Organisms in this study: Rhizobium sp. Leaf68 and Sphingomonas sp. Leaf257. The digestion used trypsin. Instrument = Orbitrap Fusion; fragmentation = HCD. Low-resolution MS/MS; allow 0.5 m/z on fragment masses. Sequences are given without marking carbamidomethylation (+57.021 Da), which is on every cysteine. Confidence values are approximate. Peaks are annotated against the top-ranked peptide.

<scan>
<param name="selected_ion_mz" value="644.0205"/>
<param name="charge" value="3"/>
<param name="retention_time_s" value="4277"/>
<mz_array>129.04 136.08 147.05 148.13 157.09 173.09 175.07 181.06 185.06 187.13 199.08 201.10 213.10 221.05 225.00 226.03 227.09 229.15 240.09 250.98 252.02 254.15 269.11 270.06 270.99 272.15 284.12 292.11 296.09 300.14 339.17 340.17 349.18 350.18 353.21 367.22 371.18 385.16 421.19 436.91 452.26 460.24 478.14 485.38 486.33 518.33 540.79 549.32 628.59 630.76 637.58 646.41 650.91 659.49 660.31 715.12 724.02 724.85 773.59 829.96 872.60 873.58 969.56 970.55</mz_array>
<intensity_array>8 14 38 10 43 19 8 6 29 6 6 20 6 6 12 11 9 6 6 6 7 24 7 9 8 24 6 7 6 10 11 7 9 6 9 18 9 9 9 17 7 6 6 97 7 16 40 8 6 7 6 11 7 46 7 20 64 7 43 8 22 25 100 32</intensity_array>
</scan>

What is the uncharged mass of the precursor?
The expression (m/z − 1.00728) × 3 evaluates to 1929.040 Da.

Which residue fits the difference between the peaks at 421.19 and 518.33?
The separation is 97.14, consistent with proline (P) at residue mass 97.05.

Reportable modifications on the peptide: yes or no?
No, there is none to report.

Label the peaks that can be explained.
175.07 [y1 +R]; 421.19 [y3 +VF]; 518.33 [y4 +P]; 646.41 [y5 +K]; 872.60 [y7 +PE]; 436.91 [y7^2+]; 969.56 [y8 +P]; 485.38 [y8^2+]; 549.32 [y9^2+ +Q]; 630.76 [y10^2+ +Y]; 659.49 [y11^2+ +G]; 724.02 [y12^2+ +E]; 773.59 [y13^2+ +V]; 829.96 [y14^2+ +L]; 873.58 [y15^2+ +S]; 185.06 [b2 +AL]; 272.15 [b3 +S]; 385.16 [b4 +L]; 715.12 [y12-H2O^2+]; 254.15 [b3-H2O]; 367.22 [b4-H2O]; 157.09 [y1-H2O or a2]; 136.08 [Imm-Y]; 970.55 [y8 13C]

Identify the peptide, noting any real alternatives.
{"ALSLVEGYQPPEKPVFR": "99%"}

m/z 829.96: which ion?
The ion y14^2+ gives the peak at m/z 829.96; it corresponds to the last 14 residues (LVEGYQPPEKPVFR), charge 2+.

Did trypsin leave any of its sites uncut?
No.

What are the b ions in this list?
b2, b3 and b4.

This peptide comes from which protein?
3-hydroxyacyl-CoA dehydrogenase (NS258_07530, A0A147J9E5, Sphingomonas sanguinis), residues 672 to 688; the same sequence is also encoded elsewhere (other genes: 4).